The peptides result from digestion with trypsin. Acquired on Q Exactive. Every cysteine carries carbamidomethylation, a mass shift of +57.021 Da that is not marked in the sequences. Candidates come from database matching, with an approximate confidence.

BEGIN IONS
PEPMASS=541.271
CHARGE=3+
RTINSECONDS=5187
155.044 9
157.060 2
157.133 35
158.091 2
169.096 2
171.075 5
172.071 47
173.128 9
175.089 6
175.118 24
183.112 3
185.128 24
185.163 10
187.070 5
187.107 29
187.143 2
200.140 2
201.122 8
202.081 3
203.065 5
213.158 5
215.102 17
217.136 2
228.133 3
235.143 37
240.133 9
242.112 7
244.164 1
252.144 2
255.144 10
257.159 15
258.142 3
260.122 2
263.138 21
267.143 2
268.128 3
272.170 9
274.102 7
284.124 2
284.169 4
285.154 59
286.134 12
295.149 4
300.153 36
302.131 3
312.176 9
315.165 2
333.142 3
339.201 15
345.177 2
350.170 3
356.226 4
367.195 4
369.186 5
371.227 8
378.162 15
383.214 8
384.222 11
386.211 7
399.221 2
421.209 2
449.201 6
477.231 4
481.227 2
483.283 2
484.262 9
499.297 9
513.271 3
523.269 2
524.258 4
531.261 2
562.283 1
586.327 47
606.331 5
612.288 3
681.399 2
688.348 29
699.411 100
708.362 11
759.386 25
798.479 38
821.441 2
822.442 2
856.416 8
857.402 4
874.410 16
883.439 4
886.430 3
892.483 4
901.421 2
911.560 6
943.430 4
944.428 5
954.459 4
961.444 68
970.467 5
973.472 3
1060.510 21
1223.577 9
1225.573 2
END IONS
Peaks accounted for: y9 at 961.444, b3 at 300.153, a2 at 157.133, y6 at 688.348, y7 at 759.386, b2 at 185.128, y1 at 175.118, y10 at 1060.510, y8 at 874.410, DVY internal at 378.162, y11 at 1223.577, y2 at 312.176, y4 at 484.262, y3 at 383.214, a4 at 371.227, SDA internal at 274.102, ADVY internal at 449.201, y9-H2O isotope at 944.428, y9-H2O at 943.430, y5-NH3 at 524.258, y2-NH3 at 295.149, DVYV internal at 477.231, y11 2+ at 612.288, YVS internal at 350.170, VSD internal at 302.131, y1-NH3 at 158.091, b4 at 399.221, y9 2+ at 481.227, y5-H2O at 523.269, VSD-H2O internal at 284.124, b5 at 562.283
Peptide candidates:
  LADVYVSDAFGTAHR: secure
Mods: none
Elemental formula: C72H108N20O23
Bonds covered: 12 of 14
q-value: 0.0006
Order not fixed by the main ion series: L1-A2, F10-G11